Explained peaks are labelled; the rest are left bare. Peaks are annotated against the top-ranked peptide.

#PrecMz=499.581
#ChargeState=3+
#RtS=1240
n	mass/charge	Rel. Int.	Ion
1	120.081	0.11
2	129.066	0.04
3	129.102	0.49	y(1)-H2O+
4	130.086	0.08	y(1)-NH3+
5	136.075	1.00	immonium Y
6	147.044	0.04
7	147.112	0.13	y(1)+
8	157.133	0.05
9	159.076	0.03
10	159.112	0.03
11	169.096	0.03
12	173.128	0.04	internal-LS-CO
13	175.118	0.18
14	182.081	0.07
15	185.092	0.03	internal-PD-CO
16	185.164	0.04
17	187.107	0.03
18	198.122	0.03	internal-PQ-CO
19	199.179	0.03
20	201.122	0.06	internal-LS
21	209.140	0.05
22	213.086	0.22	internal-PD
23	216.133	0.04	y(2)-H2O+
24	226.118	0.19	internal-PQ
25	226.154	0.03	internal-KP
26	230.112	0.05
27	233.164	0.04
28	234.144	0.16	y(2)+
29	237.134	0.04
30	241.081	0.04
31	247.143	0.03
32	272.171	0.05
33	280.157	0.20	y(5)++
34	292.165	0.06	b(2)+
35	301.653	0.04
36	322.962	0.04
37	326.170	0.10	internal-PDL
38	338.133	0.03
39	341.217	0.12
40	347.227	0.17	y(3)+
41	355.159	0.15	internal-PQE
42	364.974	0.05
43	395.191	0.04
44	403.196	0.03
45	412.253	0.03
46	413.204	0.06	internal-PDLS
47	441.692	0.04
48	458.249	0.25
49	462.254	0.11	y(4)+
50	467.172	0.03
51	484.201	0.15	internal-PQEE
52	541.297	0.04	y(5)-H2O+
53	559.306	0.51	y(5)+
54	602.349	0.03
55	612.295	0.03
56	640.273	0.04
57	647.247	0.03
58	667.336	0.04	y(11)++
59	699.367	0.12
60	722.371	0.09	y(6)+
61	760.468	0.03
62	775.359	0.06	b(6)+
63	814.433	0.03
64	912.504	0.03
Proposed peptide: YKPQEEYPDLSK (very strong)
Mods: none | Calculated monoisotopic mass: 1495.7195 Da | Matched intensity: 68% | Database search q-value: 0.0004 | From protein: Creatine kinase M-type (Ckm, P07310) | Cleavage: one end was not made by the enzyme

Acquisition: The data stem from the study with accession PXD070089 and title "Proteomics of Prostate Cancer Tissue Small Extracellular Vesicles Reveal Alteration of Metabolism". Source species: Mus musculus. Experimental condition: material: prostate tissue small extracellular vesicles; extract: ultracentrifugation with iodixanol density cushion. Protease used: trypsin. How were the spectra acquired? On Q Exactive HF, using HCD.